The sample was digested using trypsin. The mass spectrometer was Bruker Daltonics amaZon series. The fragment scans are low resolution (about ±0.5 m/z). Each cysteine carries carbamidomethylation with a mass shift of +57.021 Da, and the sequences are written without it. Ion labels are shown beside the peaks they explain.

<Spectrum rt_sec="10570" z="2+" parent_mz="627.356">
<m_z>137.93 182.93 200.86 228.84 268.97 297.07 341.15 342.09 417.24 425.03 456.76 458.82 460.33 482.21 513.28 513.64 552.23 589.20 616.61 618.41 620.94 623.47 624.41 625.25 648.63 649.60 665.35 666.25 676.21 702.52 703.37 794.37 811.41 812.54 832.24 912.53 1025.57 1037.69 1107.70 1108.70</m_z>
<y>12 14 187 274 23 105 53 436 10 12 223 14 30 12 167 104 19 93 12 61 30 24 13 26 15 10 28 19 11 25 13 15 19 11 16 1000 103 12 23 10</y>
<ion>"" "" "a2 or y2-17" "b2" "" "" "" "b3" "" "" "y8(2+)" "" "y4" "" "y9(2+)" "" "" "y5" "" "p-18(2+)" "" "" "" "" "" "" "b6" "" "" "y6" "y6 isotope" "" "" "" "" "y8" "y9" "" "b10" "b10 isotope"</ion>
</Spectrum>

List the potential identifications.
DLLPILEEIAK (99%)

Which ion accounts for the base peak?
The identity of the m/z 912.53 peak is y8: the last 8 residues (PILEEIAK), charge 1+.

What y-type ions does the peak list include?
y4, y5, y6, y8 and y9.

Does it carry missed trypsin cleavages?
It has none.

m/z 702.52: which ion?
That peak, m/z 702.52, is y6: the last 6 residues (LEEIAK), charge 1+.